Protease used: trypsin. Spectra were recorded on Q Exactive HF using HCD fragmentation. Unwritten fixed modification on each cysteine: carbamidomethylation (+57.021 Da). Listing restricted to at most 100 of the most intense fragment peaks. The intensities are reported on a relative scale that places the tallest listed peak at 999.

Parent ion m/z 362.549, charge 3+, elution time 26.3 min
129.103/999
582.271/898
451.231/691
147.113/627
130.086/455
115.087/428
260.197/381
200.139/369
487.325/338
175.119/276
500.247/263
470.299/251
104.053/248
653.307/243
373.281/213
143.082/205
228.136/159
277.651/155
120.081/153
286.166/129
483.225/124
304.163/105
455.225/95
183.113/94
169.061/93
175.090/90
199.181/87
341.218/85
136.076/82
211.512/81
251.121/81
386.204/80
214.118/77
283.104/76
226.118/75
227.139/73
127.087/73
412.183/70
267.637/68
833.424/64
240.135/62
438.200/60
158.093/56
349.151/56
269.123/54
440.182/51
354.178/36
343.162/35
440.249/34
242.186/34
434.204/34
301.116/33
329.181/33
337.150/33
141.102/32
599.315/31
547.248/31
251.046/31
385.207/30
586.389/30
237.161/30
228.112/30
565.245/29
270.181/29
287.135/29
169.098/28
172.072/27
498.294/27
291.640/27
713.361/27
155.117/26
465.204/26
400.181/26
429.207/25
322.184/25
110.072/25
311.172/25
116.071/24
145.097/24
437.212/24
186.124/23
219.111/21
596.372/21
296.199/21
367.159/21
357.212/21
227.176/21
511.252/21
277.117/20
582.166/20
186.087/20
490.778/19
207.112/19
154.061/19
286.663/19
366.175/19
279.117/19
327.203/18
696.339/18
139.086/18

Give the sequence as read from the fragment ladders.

With m/z 362.549 and charge 3+, the precursor has a neutral mass of 1084.625 Da.

y-ion ladder, read starting at the C-terminus, from H2O plus a proton (19.018):
y1 147.113: +128.095 = K
y2 260.197: +113.084 = L/I
y3 373.281: +113.084 = L/I
y4 487.325: +114.044 = N
y5 586.389: +99.064 = V
The last y ion falls 499.24 short of MH+, which corresponds to a gap, not read here

Stepping through the b ions from the N-terminus, beginning from a proton (1.007):
b2 200.139: +199.132 = possibly A + K (order not shown)
b3 329.181: +129.042 = E
b4 386.204: +57.023 = G
b5 500.247: +114.043 = N
b6 599.315: +99.068 = V
b7 713.361: +114.046 = N
Remainder from the last b ion to MH+ minus water: 354.26 = a gap, not read here

Reading, N- to C-terminus: {199.132}EGNVNLLK (unresolved stretches are given as masses). I and L are not distinguished.

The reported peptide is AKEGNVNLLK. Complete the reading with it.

AK weighs 199.132, for the gap of 199.132.
The whole peptide comes to 1084.624 Da, against 1084.625 measured.

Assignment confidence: 99%
Marked peaks:
- y1-H2O+, 129.103
- y1-NH3+, 130.086
- y1+, 147.113
- b2-NH3+, 183.113
- b2+, 200.139
- y2-H2O+, 242.186
- y2+, 260.197
- int(EGN-H2O), 283.104
- int(EGN), 301.116
- b3-H2O+, 311.172
- int(VNL), 327.203
- b3+, 329.181
- int(NLL), 341.218
- y3+, 373.281
- b4+, 386.204
- int(EGNV), 400.181
- int(KEGN), 429.207
- y4-NH3+, 470.299
- b5-NH3+, 483.225
- y4+, 487.325
- b5+, 500.247
- y5+, 586.389
- b6+, 599.315
- b7-NH3+, 696.339
- b7+, 713.361